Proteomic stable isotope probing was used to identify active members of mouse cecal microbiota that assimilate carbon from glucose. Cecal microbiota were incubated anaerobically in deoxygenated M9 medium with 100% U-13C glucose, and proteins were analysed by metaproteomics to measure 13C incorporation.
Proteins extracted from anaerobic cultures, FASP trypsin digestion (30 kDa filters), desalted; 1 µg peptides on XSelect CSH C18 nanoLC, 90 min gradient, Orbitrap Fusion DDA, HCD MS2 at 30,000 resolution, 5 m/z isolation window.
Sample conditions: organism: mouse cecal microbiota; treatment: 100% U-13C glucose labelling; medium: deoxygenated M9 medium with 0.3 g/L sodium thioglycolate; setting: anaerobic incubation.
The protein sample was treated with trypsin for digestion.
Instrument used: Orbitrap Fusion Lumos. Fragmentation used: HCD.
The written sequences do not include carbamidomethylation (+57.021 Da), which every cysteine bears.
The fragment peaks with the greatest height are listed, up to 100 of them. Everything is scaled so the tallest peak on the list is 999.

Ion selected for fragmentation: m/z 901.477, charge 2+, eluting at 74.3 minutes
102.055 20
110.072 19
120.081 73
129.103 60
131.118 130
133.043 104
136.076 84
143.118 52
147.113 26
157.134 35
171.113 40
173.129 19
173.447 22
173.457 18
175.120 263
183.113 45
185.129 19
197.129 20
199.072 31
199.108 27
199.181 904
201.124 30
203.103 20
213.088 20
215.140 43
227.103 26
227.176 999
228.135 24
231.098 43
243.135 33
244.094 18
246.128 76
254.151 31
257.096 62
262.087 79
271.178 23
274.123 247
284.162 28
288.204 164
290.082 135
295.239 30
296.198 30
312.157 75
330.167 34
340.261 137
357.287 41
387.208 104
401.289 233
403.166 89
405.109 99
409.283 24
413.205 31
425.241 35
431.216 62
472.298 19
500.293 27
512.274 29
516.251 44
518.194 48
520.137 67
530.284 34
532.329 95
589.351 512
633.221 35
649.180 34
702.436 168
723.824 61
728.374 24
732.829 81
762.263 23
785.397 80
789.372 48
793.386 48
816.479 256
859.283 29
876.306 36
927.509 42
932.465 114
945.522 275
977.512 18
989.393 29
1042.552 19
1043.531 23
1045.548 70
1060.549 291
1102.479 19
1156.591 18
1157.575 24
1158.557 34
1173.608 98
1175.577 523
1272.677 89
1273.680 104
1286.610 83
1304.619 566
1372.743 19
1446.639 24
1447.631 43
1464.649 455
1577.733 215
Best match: VTTEVVQLFGGYGYIR
Certainty: good
Mods: none | Cleavages seen: 10 of 15 | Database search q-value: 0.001
Interpreted peaks: y(1) at 175.120, y(2) at 288.204, y(6) at 728.374, y(7) at 785.397, y(8) at 932.465, y(9) at 1045.548, y(10) at 1173.608, y(11) at 1272.677, b(2) at 201.124, b(4) at 431.216, b(5) at 530.284, y(2)-17 at 271.178, y(10)-17 at 1156.591, b(2)-18 at 183.113, b(3)-18 at 284.162, b(4)-18 at 413.205, b(5)-18 at 512.274, a(2) at 173.129, imm E at 102.055, imm F at 120.081, imm Y at 136.076, y(11) iso1 at 1273.680